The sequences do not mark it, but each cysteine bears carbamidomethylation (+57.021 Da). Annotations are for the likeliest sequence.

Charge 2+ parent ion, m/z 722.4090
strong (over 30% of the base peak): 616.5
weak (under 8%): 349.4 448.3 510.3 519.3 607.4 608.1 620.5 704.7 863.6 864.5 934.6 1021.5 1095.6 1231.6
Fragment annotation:
349.4	y3+
448.3	y4+
510.3	b5+
519.3	y5+
607.4	y12-H2O++
616.5	y12++
620.5	y6+
863.6	y8+
864.5	y8+ iso1
934.6	y9+
1021.5	y10+
1095.6	b11+
1231.6	y12+
Proposed sequence: VLPLSANETAVTTK [99%]
Precursor mass error: +3.7 ppm; Intensity explained: 94%; Backbone bonds with an ion: 8 of 13; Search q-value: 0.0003; Observed mass: 1442.803 Da; Stretches of unproven order: V1-L2, P3-L4, N7-E8, T12-K14

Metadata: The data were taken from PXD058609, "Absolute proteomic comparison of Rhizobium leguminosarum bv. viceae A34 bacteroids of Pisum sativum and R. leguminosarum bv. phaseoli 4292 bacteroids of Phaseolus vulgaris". Conditions of this sample: material: root nodule bacteroids. Proteins were subjected to digestion with trypsin. Spectra were acquired by CID fragmentation; the instrument was LTQ Orbitrap. Fragment tolerance: 0.5 m/z.